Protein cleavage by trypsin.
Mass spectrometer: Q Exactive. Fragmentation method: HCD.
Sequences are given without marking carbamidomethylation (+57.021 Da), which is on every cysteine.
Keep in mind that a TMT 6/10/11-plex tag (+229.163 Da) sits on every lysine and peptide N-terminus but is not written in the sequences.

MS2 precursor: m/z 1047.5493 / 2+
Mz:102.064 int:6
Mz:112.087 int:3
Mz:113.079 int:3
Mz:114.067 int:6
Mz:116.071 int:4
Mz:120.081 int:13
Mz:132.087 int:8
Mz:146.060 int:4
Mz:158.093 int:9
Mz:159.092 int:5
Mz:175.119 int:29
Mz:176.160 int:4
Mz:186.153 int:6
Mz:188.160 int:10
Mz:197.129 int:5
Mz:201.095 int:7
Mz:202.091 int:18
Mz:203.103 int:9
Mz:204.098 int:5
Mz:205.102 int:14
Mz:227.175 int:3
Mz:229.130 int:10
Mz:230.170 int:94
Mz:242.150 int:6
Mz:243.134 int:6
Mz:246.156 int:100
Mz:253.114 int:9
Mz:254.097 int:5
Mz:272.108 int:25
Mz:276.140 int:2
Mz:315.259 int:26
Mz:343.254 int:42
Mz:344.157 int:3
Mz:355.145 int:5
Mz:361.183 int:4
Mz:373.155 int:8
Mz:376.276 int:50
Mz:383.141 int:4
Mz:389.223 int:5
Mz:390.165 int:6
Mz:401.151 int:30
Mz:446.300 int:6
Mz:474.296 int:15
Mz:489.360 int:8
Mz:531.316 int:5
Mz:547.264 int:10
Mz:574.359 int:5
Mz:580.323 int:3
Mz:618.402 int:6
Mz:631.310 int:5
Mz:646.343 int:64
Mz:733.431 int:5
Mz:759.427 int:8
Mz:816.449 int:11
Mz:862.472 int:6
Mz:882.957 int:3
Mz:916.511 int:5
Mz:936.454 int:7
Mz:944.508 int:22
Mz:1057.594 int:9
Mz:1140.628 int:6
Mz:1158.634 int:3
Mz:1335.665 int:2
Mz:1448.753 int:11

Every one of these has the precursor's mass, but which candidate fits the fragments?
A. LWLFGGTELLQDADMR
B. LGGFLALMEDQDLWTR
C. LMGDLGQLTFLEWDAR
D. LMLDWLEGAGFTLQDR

C, peptide LMGDLGQLTFLEWDAR. Matched ions (b and y): 2 for A, 2 for B, 16 for C and 4 for D.

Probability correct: 99%
Peak annotations: R-NH3 immonium = 112.087 | F immonium = 120.081 | y1-NH3 = 158.093 | W immonium = 159.092 | y1 = 175.119 | y2-NH3 = 229.130 | intact tag = 230.170 | QL internal = 242.150 | LE internal = 243.134 | y2 = 246.156 | a1 = 315.259 | b1 = 343.254 | y3-NH3 = 344.157 | y3 = 361.183 | a2 = 446.300 | b2 = 474.296 | b3 = 531.316 | y4 = 547.264 | y10-NH3++ = 631.310 | b4 = 646.343 | b5 = 759.427 | b6 = 816.449 | a7 = 916.511 | y7 = 936.454 | b7 = 944.508 | b8 = 1057.594 | b9-H2O = 1140.628 | b9 = 1158.634 | y11 = 1335.665 | y12 = 1448.753